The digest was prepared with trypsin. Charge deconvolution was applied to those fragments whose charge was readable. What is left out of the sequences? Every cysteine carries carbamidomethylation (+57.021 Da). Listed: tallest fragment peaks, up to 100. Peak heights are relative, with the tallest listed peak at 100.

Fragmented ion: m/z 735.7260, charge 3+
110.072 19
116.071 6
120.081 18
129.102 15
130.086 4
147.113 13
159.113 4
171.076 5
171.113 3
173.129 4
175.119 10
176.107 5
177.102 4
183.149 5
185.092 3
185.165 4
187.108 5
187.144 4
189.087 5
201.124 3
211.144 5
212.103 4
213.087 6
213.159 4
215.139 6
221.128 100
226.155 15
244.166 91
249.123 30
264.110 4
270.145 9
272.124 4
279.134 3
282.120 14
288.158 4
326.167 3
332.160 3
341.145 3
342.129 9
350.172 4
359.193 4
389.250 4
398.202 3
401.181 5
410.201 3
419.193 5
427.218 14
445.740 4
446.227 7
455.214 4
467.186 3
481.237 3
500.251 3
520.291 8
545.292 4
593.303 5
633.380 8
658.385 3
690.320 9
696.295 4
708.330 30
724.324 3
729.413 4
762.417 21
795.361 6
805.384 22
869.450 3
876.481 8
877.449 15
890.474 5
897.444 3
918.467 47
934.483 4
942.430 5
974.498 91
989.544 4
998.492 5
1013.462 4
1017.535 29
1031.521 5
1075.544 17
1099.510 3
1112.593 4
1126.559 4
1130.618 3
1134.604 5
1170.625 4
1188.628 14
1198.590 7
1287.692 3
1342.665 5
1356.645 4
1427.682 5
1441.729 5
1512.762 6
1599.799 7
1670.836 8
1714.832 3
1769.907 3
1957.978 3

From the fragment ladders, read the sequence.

Precursor m/z = 735.7260, charge = 3+, neutral mass = 2204.156 Da.

y series, C-terminal end first, starting from the mass of water plus a proton (19.018):
y1 175.119: +156.101 = R
y3 389.250: +214.131 = perhaps L/I + T (order unknown)
y4 520.291: +131.041 = M
y5 633.380: +113.089 = L/I
y6 762.417: +129.037 = E
y7 877.449: +115.032 = D
y8 974.498: +97.049 = P
y9 1075.544: +101.046 = T
y10 1188.628: +113.084 = L/I
y11 1287.692: +99.064 = V
Last y ion to MH+: 917.47 = a gap of unknown composition

Series: b; read from: N-terminus; start: a proton (1.007):
b? 282.120: +281.113 = a gap of unknown composition
b? 593.303: +311.183 = a gap of unknown composition
b? 708.330: +115.027 = D
b? 805.384: +97.054 = P
b? 918.467: +113.083 = L/I
b? 1017.535: +99.068 = V
b? 1130.618: +113.083 = L/I

Sequence with mass gaps: <281.113><311.183>DPLVLTPDELM<214.131>R. Any L could be I.

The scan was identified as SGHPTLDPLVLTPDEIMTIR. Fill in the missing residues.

Gap 281.113 -> SGH (281.112)
Gap 311.183 -> PTL (311.185)
Gap 214.131 -> TI (214.132)
Its calculated mass is 2204.151 Da, and the precursor gives 2204.156.

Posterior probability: 99%
Annotated peaks:
110.072  immonium H
175.119  y1
264.110  b3-H2O
282.120  b3
342.129  internal PDE
389.250  y3
427.218  internal PTLD
455.214  internal PDEI
520.291  y4
593.303  b6
633.380  y5
690.320  b7-H2O
708.330  b7
762.417  y6
805.384  b8
877.449  y7
890.474  a9
918.467  b9
974.498  y8
989.544  a10
1017.535  b10
1075.544  y9
1130.618  b11
1170.625  y10-H2O
1188.628  y10
1287.692  y11